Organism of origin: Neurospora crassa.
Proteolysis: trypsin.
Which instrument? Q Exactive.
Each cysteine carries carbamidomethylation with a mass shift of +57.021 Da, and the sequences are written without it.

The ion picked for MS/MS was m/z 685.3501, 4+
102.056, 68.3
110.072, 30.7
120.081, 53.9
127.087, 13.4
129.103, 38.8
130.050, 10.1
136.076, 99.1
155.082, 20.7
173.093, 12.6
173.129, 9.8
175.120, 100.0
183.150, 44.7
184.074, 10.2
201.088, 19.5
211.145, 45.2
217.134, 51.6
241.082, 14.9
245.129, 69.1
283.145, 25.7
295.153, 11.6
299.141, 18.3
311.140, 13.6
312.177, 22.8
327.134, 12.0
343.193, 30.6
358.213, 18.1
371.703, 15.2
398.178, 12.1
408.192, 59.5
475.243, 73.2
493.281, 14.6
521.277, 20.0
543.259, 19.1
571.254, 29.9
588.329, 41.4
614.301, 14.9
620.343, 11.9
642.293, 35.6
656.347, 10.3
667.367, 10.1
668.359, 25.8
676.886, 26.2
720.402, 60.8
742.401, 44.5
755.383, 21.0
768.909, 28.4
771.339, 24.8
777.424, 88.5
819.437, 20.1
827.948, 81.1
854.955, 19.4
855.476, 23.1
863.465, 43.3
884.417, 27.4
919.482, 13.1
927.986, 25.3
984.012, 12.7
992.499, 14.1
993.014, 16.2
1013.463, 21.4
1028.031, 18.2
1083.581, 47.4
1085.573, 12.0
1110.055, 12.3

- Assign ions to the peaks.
  175.120 is y1 +R | 312.177 is y2 +H | 475.243 is y3 +Y | 588.329 is y4 +L | 343.193 is y5++ +P | 742.401 is y6 +G | 371.703 is y6++ | 855.476 is y7 +L | 1083.581 is y9 +PM | 620.343 is y10++ +R | 676.886 is y11++ +I | 720.402 is y12++ +S | 777.424 is y13++ +N | 827.948 is y14++ +T | 863.465 is y15++ +A | 927.986 is y16++ +E | 992.499 is y17++ +E | 1028.031 is y18++ +A | 211.145 is b2 +IP | 358.213 is b3 +F | 521.277 is b4 +Y | 755.383 is b6 +YA | 884.417 is b7 +E | 1013.463 is b8 +E | 295.153 is y2-NH3 | 668.359 is y5-NH3 | 768.909 is y13-NH3++ | 819.437 is y14-NH3++ | 854.955 is y15-NH3++ | 919.482 is y16-NH3++ | 183.150 is a2 | 493.281 is a4 | 127.087 is internal-GP-CO | 155.082 is internal-GP | 173.093 is internal-AT | 201.088 is internal-AE | 217.134 is internal-PF-CO | 245.129 is internal-PF | 283.145 is internal-FY-CO | 299.141 is internal-YY-CO | 311.140 is internal-FY | 327.134 is internal-YY | 408.192 is internal-PFY | 571.254 is internal-PFYY | 642.293 is internal-PFYYA | 771.339 is internal-PFYYAE | 102.056 is Imm-E | 110.072 is Imm-H | 120.081 is Imm-F | 136.076 is Imm-Y

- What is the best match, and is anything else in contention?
  1) IPFYYAEEATNSIRPMLGPLYHR, probability 0.98

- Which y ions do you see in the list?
  y1, y2, y3, y4, y5, y6, y7, y9, y10, y11, y12, y13, y14, y15, y16, y17 and y18.

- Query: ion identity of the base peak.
  Ion: y1. m/z: 175.120. Corresponds to the last residue (R), charge 1+.

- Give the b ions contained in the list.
  b2, b3, b4, b6, b7 and b8.